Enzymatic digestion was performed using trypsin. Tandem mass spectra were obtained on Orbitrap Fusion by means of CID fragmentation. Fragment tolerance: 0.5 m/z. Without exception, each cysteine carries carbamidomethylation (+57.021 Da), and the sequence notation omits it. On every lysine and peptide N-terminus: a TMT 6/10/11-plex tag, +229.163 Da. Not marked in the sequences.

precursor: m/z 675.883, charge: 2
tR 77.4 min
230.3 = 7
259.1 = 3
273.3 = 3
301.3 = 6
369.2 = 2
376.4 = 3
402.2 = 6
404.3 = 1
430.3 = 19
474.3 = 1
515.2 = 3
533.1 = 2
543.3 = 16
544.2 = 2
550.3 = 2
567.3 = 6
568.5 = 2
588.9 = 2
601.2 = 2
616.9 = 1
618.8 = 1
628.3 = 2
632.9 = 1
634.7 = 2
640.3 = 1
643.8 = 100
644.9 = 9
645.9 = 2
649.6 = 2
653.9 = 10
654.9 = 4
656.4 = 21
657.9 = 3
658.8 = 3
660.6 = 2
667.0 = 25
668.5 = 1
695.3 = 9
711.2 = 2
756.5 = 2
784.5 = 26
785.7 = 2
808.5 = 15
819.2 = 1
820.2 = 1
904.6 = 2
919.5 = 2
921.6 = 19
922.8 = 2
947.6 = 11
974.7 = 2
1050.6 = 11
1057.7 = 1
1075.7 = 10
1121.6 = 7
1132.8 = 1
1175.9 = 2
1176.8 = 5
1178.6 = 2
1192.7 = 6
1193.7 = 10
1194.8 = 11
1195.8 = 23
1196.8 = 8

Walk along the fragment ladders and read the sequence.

Precursor m/z 675.883 at 2+ works out to 1349.751 Da neutral mass.

Stepping through the y ions from the C-terminus, beginning from water plus a proton (19.018):
y(n) 404.3: +385.3 = residues not identified by this step
y(n) 567.3: +163.0 = Y
y(n) 695.3: +128.0 = Q
y(n) 808.5: +113.2 = L/I
y(n) 921.6: +113.1 = L/I
y(n) 1050.6: +129.0 = E
Interval from the last y ion to the full peptide (MH+): 300.2 = A with the terminal +229.16

b ions, from the N-terminus, starting at a proton (1.007):
b1 301.3: +300.3 = A with the terminal +229.16
b2 430.3: +129.0 = E
b3 543.3: +113.0 = L/I
b4 656.4: +113.1 = L/I
b5 784.5: +128.1 = Q
b6 947.6: +163.1 = Y
b7 1075.7: +128.1 = Q
b8 1176.8: +101.1 = T
Remaining mass between the last b ion and MH+ - H2O: 155.9 = R

The match is AELIQYQTR (calculated mass 1349.751 Da). These steps cannot tell L from I.

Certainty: 0.99
Fragment assignments:
mz,ion
404.3,y3
567.3,y4
695.3,y5
808.5,y6
921.6,y7
1050.6,y8
301.3,b1
430.3,b2
543.3,b3
656.4,b4
784.5,b5
947.6,b6
1075.7,b7
1176.8,b8
259.1,y2-NH3
273.3,a1
402.2,a2
515.2,a3
667.0,parent-H2O++
544.2,b3 iso1
785.7,b5 iso1